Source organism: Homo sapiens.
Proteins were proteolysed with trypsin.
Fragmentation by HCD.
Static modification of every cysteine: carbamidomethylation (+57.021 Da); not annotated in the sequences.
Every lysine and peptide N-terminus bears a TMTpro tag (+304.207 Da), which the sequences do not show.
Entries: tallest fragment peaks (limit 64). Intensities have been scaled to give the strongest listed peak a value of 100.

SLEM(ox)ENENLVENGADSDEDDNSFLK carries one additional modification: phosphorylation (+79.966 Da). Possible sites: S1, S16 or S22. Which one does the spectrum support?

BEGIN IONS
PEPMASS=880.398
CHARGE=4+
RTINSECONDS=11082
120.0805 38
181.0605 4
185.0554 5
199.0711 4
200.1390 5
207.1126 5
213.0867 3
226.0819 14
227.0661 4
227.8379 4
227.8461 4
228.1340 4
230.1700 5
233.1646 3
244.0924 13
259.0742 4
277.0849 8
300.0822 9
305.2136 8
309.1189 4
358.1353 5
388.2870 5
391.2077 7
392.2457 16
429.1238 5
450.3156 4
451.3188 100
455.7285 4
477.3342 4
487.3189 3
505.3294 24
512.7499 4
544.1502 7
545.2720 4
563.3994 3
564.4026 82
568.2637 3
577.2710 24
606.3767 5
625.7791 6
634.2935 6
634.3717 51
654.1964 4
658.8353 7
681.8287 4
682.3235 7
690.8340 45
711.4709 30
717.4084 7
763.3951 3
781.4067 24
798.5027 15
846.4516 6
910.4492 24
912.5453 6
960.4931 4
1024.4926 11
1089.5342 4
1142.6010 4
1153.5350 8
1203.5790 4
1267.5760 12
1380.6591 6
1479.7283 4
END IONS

Localized to S16: SLEM(ox)ENENLVENGADS(ph)DEDDNSFLK. S16 accounts for y4 at 798.5027, y5 at 912.5453 and y7 at 1142.6010, which S22 cannot do. The observation of b2 at 505.3294, b3 at 634.3717 and b4 at 781.4067 is consistent with S16 and inconsistent with S1.

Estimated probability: 99%
Peak assignments:
y1: 451.3188
y2: 564.4026
y3: 711.4709
y4: 798.5027
y5: 912.5453
y7: 1142.6010
b1: 392.2457
b2: 505.3294
b3: 634.3717
b4: 781.4067
b5: 910.4492
b6: 1024.4926
b7: 1153.5350
b8: 1267.5760
b9: 1380.6591
b10: 1479.7283
b2-H2O: 487.3189
b4-CH4SO: 717.4084
b4-H2O: 763.3951
b5-CH4SO: 846.4516
b6-CH4SO: 960.4931
b7-CH4SO: 1089.5342
b8-CH4SO: 1203.5790
a2: 477.3342
a3: 606.3767
internal-NL-CO: 200.1390
internal-EN-H2O: 226.0819
internal-NL: 228.1340
internal-EN: 244.0924
internal-EM(ox)-H2O: 259.0742
internal-EM(ox): 277.0849
internal-NEN: 358.1353
F immonium: 120.0805
cleaved tag: 305.2136